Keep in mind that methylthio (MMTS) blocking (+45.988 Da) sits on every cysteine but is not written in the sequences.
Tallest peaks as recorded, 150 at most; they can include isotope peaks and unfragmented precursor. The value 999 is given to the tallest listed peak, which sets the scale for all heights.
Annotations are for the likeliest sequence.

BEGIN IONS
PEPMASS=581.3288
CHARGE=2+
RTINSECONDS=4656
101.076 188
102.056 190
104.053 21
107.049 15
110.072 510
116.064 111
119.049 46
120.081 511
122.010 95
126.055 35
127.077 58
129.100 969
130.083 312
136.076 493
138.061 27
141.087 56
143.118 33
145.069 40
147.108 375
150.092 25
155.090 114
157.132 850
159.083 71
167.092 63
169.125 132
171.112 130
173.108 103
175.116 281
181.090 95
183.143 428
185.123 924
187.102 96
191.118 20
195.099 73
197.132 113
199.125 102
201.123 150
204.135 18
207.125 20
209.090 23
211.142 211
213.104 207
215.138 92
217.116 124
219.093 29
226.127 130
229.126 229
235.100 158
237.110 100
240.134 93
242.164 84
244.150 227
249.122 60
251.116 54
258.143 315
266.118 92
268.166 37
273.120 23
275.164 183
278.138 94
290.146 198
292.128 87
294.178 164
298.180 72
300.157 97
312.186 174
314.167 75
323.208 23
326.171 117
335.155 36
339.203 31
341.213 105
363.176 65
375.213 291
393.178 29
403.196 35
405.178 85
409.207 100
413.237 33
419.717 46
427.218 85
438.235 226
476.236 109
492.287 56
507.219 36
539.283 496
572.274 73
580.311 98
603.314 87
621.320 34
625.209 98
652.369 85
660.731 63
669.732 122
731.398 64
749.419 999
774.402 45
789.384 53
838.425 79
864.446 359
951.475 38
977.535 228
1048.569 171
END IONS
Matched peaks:
438.235 → y3
539.283 → y4
652.369 → y5
749.419 → y6
375.213 → y6^2
864.446 → y7
977.535 → y8
1048.569 → y9
413.237 → b4
258.143 → y2-NH3
492.287 → b5-H2O
157.132 → a2
300.157 → int. AID
326.171 → int. IDP
393.178 → int. TYQ
427.218 → int. DPIT
603.314 → int. PITYQ
136.076 → immonium Y
First choice: IAIDPITYQK (99%)
Formula: C54H88N12O16
Matched intensity: 31%
Observed mass: 1160.643 Da
Residues whose order the peaks leave open: Y8-K10

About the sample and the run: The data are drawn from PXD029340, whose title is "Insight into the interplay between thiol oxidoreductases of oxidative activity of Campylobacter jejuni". Taxon: Campylobacter jejuni subsp. jejuni 81116. Sample details: strain: 81116; genome: CP000814; material: cells; extract: periplasmic proteins (osmotic shock, TCA precipitation); medium: BHI with 5% fetal bovine serum; time: 16-18 h; setting: microaerobic, 37 °C. Proteins were cut into peptides with trypsin. Run on Q Exactive.